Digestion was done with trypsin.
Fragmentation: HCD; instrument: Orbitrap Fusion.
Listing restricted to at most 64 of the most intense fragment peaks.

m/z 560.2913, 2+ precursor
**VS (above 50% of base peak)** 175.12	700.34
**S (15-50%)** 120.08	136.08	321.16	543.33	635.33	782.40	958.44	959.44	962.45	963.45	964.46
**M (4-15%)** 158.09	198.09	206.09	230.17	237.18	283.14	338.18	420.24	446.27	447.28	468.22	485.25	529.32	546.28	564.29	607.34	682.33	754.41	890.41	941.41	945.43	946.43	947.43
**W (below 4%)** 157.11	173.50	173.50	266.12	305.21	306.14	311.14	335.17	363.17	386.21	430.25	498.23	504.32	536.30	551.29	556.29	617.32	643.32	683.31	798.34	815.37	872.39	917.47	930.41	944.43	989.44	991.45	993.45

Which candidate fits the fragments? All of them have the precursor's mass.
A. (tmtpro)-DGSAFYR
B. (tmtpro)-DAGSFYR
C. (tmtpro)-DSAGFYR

Chosen: A ((tmtpro)-DGSAFYR). Matches among the b and y ions: 10 for A, 7 for B and 7 for C.

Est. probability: 99%
Explained peaks: 700.34 [y6], 175.12 [y1], 635.33 [b4], 136.08 [Imm-Y], 321.16 [y2-NH3], 120.08 [Imm-F], 782.40 [b5], 564.29 [b3], 158.09 [y1-NH3], 420.24 [b1], 338.18 [y2], 754.41 [a5], 468.22 [y3-NH3], 283.14 [int(FY-CO)], 607.34 [a4], 682.33 [y6-H2O], 546.28 [b3-H2O], 485.25 [y3], 305.21 [whole tag], 556.29 [y4], 683.31 [y6-NH3], 536.30 [a3], 617.32 [b4-H2O], 311.14 [int(FY)], 363.17 [int(GSAF)], 157.11 [y1-H2O], 643.32 [y5], 306.14 [int(SAF)], 551.29 [p-H2O^2+]